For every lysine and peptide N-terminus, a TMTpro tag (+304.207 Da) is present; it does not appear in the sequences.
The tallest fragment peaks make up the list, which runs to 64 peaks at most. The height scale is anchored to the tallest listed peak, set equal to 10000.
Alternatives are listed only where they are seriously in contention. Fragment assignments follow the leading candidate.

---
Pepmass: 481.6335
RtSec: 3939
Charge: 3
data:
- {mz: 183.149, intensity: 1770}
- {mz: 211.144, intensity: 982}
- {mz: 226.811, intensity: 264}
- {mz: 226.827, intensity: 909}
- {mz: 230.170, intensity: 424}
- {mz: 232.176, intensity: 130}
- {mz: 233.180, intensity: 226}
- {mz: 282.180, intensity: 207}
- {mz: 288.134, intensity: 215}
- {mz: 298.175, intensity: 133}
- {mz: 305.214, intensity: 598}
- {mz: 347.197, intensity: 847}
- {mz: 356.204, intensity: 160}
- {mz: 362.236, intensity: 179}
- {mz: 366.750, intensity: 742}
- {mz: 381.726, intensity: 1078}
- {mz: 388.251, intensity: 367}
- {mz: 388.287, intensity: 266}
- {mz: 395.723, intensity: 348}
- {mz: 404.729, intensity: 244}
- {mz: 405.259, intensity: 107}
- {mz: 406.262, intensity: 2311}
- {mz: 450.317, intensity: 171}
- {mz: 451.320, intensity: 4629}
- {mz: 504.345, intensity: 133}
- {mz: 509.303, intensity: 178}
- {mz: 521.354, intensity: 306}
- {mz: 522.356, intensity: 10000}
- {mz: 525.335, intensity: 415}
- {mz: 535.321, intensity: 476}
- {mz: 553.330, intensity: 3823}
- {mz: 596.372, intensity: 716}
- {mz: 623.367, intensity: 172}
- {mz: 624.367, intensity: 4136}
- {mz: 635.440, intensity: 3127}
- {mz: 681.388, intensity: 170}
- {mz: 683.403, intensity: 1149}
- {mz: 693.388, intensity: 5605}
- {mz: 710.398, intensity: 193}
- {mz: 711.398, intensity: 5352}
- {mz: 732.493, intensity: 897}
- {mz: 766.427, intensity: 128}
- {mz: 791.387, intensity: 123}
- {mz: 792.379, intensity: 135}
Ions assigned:
451.32  y_1
522.36  y_2
635.44  y_3
732.49  y_4
366.75  y_4++
406.26  b_1
553.33  b_2
624.37  b_3
711.40  b_4
504.35  y_2-H2O
535.32  b_2-H2O
693.39  b_4-H2O
525.34  a_2
596.37  a_3
683.40  a_4
183.15  int. PL-CO
211.14  int. PL
282.18  int. PLA
298.18  int. SPL
305.21  whole tag
Proposed peptides:
* TFASPLAK (0.99)
PTMs: only the fixed ones
Precursor mass error: -0.2 ppm
Source protein: PilC bacterial type II secretion system protein (pilC, Q6MMW2)
Taxon: Bdellovibrio bacteriovorus
Precursor neutral mass: 1441.879 Da
Order not fixed by the main ion series: none

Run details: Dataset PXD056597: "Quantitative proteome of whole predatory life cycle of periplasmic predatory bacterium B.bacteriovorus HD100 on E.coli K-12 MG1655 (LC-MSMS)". Sample origin: Bdellovibrio bacteriovorus HD100. Recorded for this sample: strain: HD100 and K-12 MG1655; material: cell pellet; genotype: wild type; medium: Ca/HEPES buffer. Cleavage enzyme: trypsin. Spectra were acquired on Orbitrap Fusion Lumos.